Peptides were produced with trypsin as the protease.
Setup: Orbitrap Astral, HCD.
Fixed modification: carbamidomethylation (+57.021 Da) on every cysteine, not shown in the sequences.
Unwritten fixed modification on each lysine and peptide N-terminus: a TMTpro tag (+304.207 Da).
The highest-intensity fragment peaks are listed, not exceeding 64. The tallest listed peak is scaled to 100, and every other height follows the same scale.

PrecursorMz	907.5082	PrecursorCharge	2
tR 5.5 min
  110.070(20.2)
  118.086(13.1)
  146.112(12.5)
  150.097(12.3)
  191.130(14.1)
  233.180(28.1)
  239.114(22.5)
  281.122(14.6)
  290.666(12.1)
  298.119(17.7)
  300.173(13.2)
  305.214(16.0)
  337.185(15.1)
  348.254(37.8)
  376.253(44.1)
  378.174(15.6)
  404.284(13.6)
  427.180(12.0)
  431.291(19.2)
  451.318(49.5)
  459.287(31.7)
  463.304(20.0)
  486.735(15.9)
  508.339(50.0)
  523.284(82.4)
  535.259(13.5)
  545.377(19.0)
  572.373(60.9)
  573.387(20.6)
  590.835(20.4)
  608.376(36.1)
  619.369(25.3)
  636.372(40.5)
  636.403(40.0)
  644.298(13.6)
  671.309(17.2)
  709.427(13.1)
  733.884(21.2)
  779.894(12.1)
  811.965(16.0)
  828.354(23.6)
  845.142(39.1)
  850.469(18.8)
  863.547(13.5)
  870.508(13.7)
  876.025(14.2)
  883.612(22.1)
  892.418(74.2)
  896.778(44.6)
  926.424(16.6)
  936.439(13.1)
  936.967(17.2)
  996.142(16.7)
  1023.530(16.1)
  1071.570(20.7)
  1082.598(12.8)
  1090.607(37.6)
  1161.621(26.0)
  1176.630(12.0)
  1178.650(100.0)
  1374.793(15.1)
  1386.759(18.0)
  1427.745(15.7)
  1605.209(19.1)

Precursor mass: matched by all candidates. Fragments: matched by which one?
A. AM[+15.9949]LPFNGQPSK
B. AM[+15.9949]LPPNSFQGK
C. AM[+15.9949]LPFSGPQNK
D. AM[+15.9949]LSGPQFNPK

B, that is, AM[+15.9949]LPPNSFQGK.

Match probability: 99%
Ions assigned: {"tag ion": 305.214, "a1+": 348.254, "b1+": 376.253, "y1+": 451.318, "b2-CH4SO+": 459.287, "y2+": 508.339, "b2+": 523.284, "b3-CH4SO+": 572.373, "a3+": 608.376, "y3-NH3+": 619.369, "b3+": 636.372, "y3+": 636.403, "y5+": 870.508, "y8-NH3+": 1161.621, "y8+": 1178.650}